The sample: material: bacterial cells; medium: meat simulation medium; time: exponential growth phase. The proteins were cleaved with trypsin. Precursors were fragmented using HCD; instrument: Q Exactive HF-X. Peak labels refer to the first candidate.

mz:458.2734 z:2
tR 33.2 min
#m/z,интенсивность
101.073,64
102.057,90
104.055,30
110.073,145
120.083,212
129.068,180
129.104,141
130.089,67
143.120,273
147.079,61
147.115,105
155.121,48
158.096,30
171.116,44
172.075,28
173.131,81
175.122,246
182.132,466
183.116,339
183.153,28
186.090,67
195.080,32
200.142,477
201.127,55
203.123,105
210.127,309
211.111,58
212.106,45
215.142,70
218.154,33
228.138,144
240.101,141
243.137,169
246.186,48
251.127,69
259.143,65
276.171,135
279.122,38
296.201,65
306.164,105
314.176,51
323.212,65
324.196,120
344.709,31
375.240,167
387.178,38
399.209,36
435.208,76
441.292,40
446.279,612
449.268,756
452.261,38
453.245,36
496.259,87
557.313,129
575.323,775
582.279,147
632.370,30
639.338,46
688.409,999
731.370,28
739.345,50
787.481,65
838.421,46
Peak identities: {"y(1) +R": 175.12, "y(2) +T": 276.17, "y(3) +V": 375.24, "y(4) +A": 446.28, "y(5) +E": 575.32, "y(6) +I": 688.41, "y(6)++": 344.71, "y(7) +V": 787.48, "b(2) +QV": 228.14, "y(1)-NH3": 158.10, "y(2)-NH3": 259.14, "y(5)-H2O": 557.31, "b(2)-H2O": 210.13, "b(2)-NH3": 211.11, "b(3)-H2O": 323.21, "b(3)-NH3": 324.20, "b(4)-H2O": 452.26, "b(4)-NH3": 453.25, "a(1)": 101.07, "a(2)": 200.14, "parent-H2O++": 449.27, "internal AV-CO": 143.12, "internal AV": 171.12, "internal VT-CO": 173.13, "internal VT-H2O": 183.12, "internal VT": 201.13, "internal IE-CO": 215.14, "internal IE": 243.14, "internal IEA": 314.18, "immonium E": 102.06}
Top candidate: QVIEAVTR (prob. 99%)
Modified residues: none; Calculated mass: 914.5185 Da; Error: +15.0 ppm; Backbone bonds with an ion: 7 of 7; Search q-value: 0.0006; Order not shown by the fragments: none